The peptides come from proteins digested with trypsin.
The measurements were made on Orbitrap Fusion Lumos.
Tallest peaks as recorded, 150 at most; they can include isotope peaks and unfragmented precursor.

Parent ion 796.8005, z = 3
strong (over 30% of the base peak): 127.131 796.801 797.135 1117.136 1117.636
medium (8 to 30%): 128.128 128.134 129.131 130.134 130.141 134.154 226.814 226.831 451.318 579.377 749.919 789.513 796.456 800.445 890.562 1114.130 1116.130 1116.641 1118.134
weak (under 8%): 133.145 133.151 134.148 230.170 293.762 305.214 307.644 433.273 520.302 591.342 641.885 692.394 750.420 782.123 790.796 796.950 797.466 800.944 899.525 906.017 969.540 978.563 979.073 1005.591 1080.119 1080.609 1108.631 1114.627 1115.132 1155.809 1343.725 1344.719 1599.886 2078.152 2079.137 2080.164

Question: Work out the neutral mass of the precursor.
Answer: Applying (m/z − 1.00728) × 3 yields 2387.380 Da.

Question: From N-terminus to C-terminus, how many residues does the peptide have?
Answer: Its length is 14 residues.

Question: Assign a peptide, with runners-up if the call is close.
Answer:
  (tmtpro)-QSATGTK(tmtpro)TDTPIQK(tmtpro) - 99%

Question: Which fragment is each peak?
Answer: 127.13 (reporter), 128.13 (reporter), 128.13 (reporter), 129.13 (reporter), 130.13 (reporter), 130.14 (reporter), 133.15 (reporter), 133.15 (reporter), 134.15 (reporter), 134.15 (reporter), 305.21 (intact tag), 433.27 (b1), 451.32 (y1), 520.30 (b2), 579.38 (y2), 591.34 (b3), 641.89 (b7 2+), 692.39 (b4), 749.92 (b9 2+), 750.42 (b9 2+ isotope), 789.51 (y4), 790.80 (parent-H2O 3+), 796.80 (parent 3+), 797.14 (parent 3+ isotope), 797.47 (parent 3+ 2nd isotope), 800.45 (b10 2+), 800.94 (b10 2+ isotope), 890.56 (y5), 899.53 (y11 2+), 969.54 (b13 2+), 978.56 (y13 2+), 979.07 (y13 2+ isotope), 1005.59 (y6), 1599.89 (b10)

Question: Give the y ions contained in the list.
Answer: y1, y2, y4, y5, y6, y11 and y13.

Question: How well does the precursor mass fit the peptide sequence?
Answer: -1.9 ppm, based on a calculated m/z of 796.8020.